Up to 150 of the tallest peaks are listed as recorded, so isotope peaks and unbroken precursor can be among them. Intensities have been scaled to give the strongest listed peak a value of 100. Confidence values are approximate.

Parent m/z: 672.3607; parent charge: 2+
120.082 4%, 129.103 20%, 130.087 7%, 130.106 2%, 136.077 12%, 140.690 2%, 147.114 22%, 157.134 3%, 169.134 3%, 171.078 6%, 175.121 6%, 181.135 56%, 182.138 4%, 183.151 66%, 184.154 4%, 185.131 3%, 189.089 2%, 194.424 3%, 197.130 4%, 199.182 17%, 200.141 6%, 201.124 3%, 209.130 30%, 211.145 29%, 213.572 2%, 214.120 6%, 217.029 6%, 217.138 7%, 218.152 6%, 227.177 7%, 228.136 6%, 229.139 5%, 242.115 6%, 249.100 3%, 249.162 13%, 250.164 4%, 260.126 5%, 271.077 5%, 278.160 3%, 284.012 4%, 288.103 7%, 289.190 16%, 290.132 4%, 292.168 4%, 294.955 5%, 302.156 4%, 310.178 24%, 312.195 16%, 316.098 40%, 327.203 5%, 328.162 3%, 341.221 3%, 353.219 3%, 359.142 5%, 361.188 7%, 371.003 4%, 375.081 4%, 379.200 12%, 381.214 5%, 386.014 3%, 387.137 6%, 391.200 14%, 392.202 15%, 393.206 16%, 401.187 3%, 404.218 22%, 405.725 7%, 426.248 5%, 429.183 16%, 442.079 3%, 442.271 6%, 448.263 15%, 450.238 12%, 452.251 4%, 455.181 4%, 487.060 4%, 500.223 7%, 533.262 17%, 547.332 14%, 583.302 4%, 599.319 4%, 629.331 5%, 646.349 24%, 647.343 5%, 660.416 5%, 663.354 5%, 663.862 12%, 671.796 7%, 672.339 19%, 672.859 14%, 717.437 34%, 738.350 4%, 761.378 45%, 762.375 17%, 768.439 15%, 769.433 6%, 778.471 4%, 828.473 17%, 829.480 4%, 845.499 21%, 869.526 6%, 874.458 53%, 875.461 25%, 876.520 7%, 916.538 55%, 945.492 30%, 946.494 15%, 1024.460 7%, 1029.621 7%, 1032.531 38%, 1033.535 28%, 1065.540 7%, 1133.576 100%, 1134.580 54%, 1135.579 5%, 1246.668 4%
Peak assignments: 147.114 (y1); 218.152 (y2); 289.190 (y3); 404.218 (y4); 533.262 (y5); 646.349 (y6); 761.378 (y7); 874.458 (y8); 945.492 (y9); 1032.531 (y10); 1133.576 (y11); 1246.668 (y12); 211.145 (b2); 312.195 (b3); 129.103 (y1-H2O); 130.087 (y1-NH3); 200.141 (y2-H2O); 201.124 (y2-NH3); 381.214 (b4-H2O); 452.251 (b5-H2O); 183.151 (a2); 663.354 (precursor-H2O++); 157.134 (AI-CO internal); 171.078 (TS-H2O internal); 185.131 (AI internal); 189.089 (TS internal); 242.115 (TSA-H2O internal); 260.126 (TSA internal); 130.106 (y1-H2O 13C); 184.154 (a2 13C); 762.375 (y7 13C); 875.461 (y8 13C); 946.494 (y9 13C); 1033.535 (y10 13C); 1134.580 (y11 13C); 1135.579 (y11 13C2)
Peptide: PITSAIDLEDAAK
Confidence in the match: 0.99
Modifications: none
Calculated monoisotopic mass: 1342.6980 Da
Precursor mass error: +6.6 ppm
Share of listed intensity explained: 48%
Bonds covered: 12 of 12
Taxon: Homo sapiens

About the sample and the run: Species: Homo sapiens. MS/MS fragmentation: HCD.